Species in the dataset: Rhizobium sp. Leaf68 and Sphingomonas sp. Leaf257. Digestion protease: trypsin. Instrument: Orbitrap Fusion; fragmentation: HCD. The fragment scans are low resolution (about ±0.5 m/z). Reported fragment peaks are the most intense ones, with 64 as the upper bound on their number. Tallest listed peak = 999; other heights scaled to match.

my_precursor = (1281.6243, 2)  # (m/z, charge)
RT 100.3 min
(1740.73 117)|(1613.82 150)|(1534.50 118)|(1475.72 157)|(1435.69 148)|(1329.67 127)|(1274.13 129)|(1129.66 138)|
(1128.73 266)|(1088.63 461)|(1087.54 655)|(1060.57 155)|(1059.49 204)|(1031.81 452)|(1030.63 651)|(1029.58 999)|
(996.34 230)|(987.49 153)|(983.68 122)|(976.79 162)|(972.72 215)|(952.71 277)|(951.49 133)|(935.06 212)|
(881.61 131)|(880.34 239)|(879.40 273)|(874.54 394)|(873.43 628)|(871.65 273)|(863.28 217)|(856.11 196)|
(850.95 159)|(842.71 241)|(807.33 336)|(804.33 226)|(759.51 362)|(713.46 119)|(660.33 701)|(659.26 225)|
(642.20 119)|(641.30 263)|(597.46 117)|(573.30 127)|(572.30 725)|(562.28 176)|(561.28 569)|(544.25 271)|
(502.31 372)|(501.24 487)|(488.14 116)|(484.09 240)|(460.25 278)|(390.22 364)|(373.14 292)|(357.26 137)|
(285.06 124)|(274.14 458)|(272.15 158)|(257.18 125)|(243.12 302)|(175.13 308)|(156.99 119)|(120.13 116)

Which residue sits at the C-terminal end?
Arginine, written R.

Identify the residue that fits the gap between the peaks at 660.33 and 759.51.
The residue matching the gap of 99.18 is valine (V), residue mass 99.07.

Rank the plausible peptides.
1) (pyro)-QFNQASYGAHFAEVGVNVVTGEVR [99%]

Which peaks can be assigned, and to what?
{"120.13": "imm F", "175.13": "y1+", "257.18": "y2-NH3+", "274.14": "y2+", "373.14": "b3+", "460.25": "y4+", "484.09": "b4-NH3+", "501.24": "b4+", "544.25": "a5+ or y5-NH3+", "561.28": "y5+", "562.28": "y5+ isotope", "572.30": "b5+", "573.30": "b5+ isotope", "641.30": "b6-H2O+", "659.26": "b6+", "660.33": "y6+", "759.51": "y7+", "804.33": "b7-H2O+", "807.33": "y15++", "842.71": "y16++", "873.43": "y8+", "874.54": "y8+ isotope", "879.40": "b8+", "952.71": "y18++", "972.72": "y9+", "996.34": "y19++", "1029.58": "y10+", "1030.63": "y10+ isotope", "1059.49": "a10+", "1087.54": "b10+", "1088.63": "b10+ isotope", "1128.73": "y11+", "1129.66": "y11+ isotope", "1475.72": "y14+"}